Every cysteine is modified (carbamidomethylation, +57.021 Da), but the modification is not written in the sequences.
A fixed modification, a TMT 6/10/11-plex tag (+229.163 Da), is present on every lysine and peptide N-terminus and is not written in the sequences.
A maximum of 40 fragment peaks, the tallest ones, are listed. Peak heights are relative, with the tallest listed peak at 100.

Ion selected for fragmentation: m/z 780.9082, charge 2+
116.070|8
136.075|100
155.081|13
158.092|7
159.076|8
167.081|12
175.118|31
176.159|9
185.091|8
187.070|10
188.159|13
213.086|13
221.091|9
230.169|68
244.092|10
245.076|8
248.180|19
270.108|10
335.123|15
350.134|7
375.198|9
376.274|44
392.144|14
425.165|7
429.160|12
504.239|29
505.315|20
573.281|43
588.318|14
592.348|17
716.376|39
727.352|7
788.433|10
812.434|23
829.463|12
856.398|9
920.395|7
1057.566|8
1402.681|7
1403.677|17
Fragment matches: 158.09 y1-NH3 | 175.12 y1 | 230.17 intact tag | 375.20 y3 | 504.24 y4 | 588.32 b4 | 716.38 b5 | 812.43 b6-NH3 | 829.46 b6 | 1057.57 b8
Candidates, best first:
1) GATQ(deam)QILDEAER, 0.95
Molecular formula: C62[13C]4H110N17[15N]O25; Precursor mass error: +1.6 ppm; Bonds covered: 6 of 11; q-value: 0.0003; Stretches of unproven order: G1-Q4, L7-D8, A10-E11

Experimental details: Sample source (organism): Homo sapiens. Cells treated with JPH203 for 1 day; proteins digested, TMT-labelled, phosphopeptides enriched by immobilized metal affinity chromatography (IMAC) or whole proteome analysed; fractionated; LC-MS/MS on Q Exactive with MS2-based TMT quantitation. Sample conditions: strain: KKU-213; material: biliary tract cancer cells; extract: whole proteome. Digest: trypsin. Measured on Q Exactive.